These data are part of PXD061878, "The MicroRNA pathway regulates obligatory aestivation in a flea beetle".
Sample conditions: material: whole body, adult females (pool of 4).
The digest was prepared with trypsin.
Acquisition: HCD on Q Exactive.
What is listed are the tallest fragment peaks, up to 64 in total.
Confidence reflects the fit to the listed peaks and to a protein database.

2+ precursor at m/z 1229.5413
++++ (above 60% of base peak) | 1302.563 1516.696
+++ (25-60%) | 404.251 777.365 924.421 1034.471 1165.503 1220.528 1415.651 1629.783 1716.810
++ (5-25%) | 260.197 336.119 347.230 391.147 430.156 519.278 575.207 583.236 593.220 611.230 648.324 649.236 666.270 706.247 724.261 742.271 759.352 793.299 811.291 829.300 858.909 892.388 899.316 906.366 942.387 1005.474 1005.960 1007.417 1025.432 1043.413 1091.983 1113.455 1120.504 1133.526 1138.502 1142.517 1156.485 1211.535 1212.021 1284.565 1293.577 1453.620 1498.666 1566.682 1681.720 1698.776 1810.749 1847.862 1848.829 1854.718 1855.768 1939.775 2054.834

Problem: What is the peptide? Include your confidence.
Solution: {"SSTDGYMSITIHC[Carbamidomethyl]LDEEDGSLK": 0.99}

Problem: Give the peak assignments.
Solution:
m/z 260.197: y2
m/z 347.230: y3
m/z 404.251: y4
m/z 519.278: y5
m/z 648.324: y6
m/z 777.365: y7
m/z 892.388: y8
m/z 1005.474: y9
m/z 1165.503: y10
m/z 1302.563: y11
m/z 1415.651: y12
m/z 1516.696: y13
m/z 1629.783: y14
m/z 1716.810: y15
m/z 858.909: y15 2+
m/z 1847.862: y16
m/z 924.421: y16 2+
m/z 1005.960: y17 2+
m/z 1034.471: y18 2+
m/z 1091.983: y19 2+
m/z 1142.517: y20 2+
m/z 391.147: b4
m/z 611.230: b6
m/z 742.271: b7
m/z 829.300: b8
m/z 942.387: b9
m/z 1293.577: b12
m/z 1453.620: b13
m/z 1566.682: b14
m/z 1681.720: b15
m/z 1810.749: b16
m/z 2054.834: b18
m/z 1156.485: b21 2+
m/z 759.352: y7-H2O
m/z 1284.565: y11-H2O
m/z 1498.666: y13-H2O
m/z 430.156: b5-H2O
m/z 593.220: b6-H2O
m/z 724.261: b7-H2O
m/z 811.291: b8-H2O
m/z 1025.432: b10-H2O
m/z 1138.502: b11-H2O
m/z 583.236: a6
m/z 1220.528: precursor-H2O 2+
m/z 336.119: internal DGY

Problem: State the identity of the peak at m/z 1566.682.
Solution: At m/z 1566.682: b14, corresponding to the first 14 residues (SSTDGYMSITIHCL), charge 1+.

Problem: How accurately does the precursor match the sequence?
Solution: Theoretical m/z 1229.5411; mass error +0.2 ppm.

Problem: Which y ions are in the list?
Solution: y2, y3, y4, y5, y6, y7, y8, y9, y10, y11, y12, y13, y14, y15, y16, y17, y18, y19 and y20.

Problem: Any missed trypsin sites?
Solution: Zero missed sites.